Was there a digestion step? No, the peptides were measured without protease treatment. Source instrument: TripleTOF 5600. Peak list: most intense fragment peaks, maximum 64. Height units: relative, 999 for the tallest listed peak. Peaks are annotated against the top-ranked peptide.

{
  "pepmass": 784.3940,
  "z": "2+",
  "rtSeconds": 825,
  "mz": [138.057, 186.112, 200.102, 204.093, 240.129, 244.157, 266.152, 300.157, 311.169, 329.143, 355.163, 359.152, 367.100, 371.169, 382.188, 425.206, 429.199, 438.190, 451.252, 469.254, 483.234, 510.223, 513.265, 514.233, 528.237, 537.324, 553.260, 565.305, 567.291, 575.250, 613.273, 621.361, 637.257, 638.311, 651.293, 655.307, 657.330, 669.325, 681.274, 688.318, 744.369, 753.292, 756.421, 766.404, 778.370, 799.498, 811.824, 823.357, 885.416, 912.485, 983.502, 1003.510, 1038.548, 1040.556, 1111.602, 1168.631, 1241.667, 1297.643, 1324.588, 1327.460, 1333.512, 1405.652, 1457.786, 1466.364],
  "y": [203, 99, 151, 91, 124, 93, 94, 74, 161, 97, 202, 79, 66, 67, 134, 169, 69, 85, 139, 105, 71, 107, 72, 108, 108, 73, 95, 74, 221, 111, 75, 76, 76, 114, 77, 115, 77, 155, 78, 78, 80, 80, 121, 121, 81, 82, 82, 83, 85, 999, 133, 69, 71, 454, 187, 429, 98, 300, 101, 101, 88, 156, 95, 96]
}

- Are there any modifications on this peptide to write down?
  Modifications to report: none.

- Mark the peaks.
  - 244.157: y2
- 744.369: y8
- 912.485: y10
- 983.502: y11
- 1040.556: y12
- 1111.602: y13
- 1168.631: y14
- 1297.643: y15
- 200.102: b3
- 528.237: b7
- 1324.588: b17
- 513.265: y5-H2O
- 514.233: y5-NH3
- 510.223: b7-H2O
- 638.311: b9-H2O
- 240.129: int APA
- 311.169: int APAA
- 329.143: int AGAE
- 359.152: int ASAE

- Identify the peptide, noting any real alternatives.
  AAGAEGAGAPAAAASAEPK (99%)

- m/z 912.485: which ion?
  The peak at m/z 912.485 comes from y10, that is, the last 10 residues (PAAAASAEPK), charge 1+.

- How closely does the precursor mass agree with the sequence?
  Taking 784.3892 as the calculated m/z, the error equals +6.2 ppm.

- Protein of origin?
  Ubiquilin-1 (UBQLN1, Q9UMX0), residues 17 to 35.